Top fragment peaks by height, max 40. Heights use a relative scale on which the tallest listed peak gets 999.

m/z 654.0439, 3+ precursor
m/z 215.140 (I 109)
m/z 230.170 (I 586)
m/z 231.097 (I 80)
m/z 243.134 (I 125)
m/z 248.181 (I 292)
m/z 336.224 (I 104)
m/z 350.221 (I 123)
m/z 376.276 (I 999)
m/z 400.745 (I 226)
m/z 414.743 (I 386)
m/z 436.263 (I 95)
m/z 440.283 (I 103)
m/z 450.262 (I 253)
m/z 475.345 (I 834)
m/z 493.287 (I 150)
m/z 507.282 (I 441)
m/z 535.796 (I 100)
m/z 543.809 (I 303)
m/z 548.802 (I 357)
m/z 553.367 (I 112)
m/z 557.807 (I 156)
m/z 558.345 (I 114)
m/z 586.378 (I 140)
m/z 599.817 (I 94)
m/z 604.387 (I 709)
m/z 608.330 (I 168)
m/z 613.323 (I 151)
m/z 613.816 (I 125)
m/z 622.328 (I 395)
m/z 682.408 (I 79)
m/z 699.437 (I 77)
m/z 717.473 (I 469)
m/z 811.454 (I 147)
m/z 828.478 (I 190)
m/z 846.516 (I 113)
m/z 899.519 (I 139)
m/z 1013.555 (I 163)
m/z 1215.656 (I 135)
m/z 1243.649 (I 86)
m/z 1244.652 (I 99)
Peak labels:
y1 376.276
y2 475.345
y3 604.387
y4 717.473
y5 846.516
b4 699.437
b4^2 350.221
b5 828.478
b5^2 414.743
b6 899.519
b6^2 450.262
b7 1013.555
b7^2 507.282
b8^2 557.807
b9 1243.649
b9^2 622.328
y3-H2O 586.378
y9-NH3 1244.652
b2-NH3 440.283
b3-NH3 553.367
b4-NH3 682.408
b5-NH3 811.454
b8-H2O^2 548.802
b9-H2O^2 613.323
b9-NH3^2 613.816
a9 1215.656
int(LE-CO) 215.140
int(TE) 231.097
int(LE) 243.134
cleaved tag 230.170
Possible identities:
1. (tmt)-RALEEANTELEVK(tmt)	confident, 99%
Modified residues: a TMT 6/10/11-plex tag on the N-terminus and a TMT 6/10/11-plex tag on K13
Theoretical neutral mass: 1959.1043 Da
Error: +2.9 ppm
Matched intensity: 83%
From protein: Keratin, type I cytoskeletal 17 (KRT17, Q04695)
Location: 103-115
Taxon: Homo sapiens

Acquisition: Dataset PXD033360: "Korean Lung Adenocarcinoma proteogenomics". organism=Homo sapiens. The sample: material: lung tissue; clinical group: never-smoker lung adenocarcinoma without EGFR or ALK alteration; extract: tryptic peptides, high-pH reversed-phase fraction, global proteome; fraction: 24. Protease: trypsin. Data were collected with HCD fragmentation on Q Exactive.